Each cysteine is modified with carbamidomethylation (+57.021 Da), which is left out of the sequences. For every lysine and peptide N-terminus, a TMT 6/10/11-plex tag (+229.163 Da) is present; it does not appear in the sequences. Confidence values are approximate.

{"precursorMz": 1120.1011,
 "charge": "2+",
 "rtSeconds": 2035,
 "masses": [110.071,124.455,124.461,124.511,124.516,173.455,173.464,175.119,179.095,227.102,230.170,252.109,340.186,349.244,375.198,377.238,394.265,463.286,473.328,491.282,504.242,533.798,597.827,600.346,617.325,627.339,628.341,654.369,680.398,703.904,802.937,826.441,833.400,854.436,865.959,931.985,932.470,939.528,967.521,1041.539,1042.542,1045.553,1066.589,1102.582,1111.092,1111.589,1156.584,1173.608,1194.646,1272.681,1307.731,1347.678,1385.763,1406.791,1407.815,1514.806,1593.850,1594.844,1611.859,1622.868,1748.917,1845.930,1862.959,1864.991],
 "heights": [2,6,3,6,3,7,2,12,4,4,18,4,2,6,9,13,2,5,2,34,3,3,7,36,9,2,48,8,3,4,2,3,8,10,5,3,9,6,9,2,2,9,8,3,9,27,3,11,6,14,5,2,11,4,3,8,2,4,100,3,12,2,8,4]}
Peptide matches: {"FNHPEIVQLVSELEAER": "99%"}
PTMs: only the fixed ones; Molecular formula: C97[13C]4H160N25[15N]O31; Calculated monoisotopic mass: 2238.1847 Da; Error: +1.3 ppm; Intensity explained: 91%; Bonds covered: 14 of 16; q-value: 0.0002; Organism: Homo sapiens; Precursor neutral mass: 2238.188 Da
Explained peaks:
y1: 175.119
y3: 375.198
y4: 504.242
y5: 617.325
y7: 833.400
y8: 932.470
y9: 1045.553
y10: 1173.608
y11: 1272.681
y12: 1385.763
y13: 1514.806
y14: 1611.859
y15: 1748.917
y16: 1862.959
y16^2: 931.985
b1: 377.238
b2: 491.282
b3: 628.341
b5: 854.436
b6: 967.521
b7: 1066.589
b8: 1194.646
b8^2: 597.827
b9: 1307.731
b9^2: 654.369
b10: 1406.791
b10^2: 703.904
b12: 1622.868
b14: 1864.991
y10-17: 1156.584
y14-18: 1593.850
y14-17: 1594.844
y15-18^2: 865.959
y16-17: 1845.930
b12-18^2: 802.937
a1: 349.244
a2: 463.286
a3: 600.346
a5: 826.441
a6: 939.528
prec-18^2: 1111.092
prec-17^2: 1111.589
int. PE: 227.102
int. NH: 252.109
int. PEI: 340.186
int. PEIVQL: 680.398
imm H: 110.071
cleaved tag: 230.170

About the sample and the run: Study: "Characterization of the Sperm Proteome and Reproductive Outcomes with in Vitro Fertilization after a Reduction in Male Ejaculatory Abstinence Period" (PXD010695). The sample analysed here came from Homo sapiens. Enzyme used for proteolysis: trypsin. Instrument: Orbitrap Fusion (fragmentation by HCD).